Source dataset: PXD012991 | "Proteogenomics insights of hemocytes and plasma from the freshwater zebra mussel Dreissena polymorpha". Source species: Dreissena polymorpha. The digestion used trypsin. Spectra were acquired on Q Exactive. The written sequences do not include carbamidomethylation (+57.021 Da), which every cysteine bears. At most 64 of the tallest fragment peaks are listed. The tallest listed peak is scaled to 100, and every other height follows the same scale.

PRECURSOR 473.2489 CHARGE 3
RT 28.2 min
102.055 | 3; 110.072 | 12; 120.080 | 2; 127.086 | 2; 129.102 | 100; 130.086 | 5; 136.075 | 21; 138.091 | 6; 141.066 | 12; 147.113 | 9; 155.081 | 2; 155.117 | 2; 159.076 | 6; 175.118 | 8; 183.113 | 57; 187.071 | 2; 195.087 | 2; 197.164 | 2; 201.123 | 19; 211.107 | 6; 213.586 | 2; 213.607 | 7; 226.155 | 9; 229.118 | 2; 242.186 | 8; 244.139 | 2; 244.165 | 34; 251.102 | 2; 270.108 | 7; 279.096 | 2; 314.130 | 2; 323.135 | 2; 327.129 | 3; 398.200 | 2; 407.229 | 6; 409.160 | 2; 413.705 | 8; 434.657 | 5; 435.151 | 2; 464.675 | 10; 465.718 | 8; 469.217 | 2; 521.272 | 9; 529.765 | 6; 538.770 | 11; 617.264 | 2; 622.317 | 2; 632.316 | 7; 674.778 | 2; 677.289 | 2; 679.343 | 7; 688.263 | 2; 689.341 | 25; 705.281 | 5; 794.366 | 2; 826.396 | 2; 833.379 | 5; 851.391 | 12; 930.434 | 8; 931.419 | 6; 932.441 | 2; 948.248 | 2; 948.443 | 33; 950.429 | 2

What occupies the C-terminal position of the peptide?
Lysine (K).

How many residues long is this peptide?
Residue count: 13.

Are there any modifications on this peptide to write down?
Nope.

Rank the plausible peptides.
EVIKPGDGTNYPK, 99%

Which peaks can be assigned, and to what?
102.06  a1+
129.10  y1-H2O+
130.09  y1-NH3+
136.08  imm Y
147.11  y1+
201.12  a2+
211.11  b2-H2O+
226.16  y2-H2O+
229.12  b2+
244.17  y2+
270.11  PGD internal
327.13  PGDG internal
407.23  y3+
465.72  y9-H2O++
521.27  y4+
529.77  y10-H2O++
538.77  y10++
622.32  y5+
679.34  y6+
794.37  y7+
833.38  y8-H2O+
851.39  y8+
930.43  y9-H2O+
931.42  y9-NH3+
948.44  y9+

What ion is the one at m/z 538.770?
The peak at m/z 538.770 comes from y10++, that is, the last 10 residues (KPGDGTNYPK), charge 2+.

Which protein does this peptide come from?
peptidylprolyl isomerase (DPMN_176995, A0A9D4EAW6), residues 6 to 18.

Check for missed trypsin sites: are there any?
Missed sites: 0.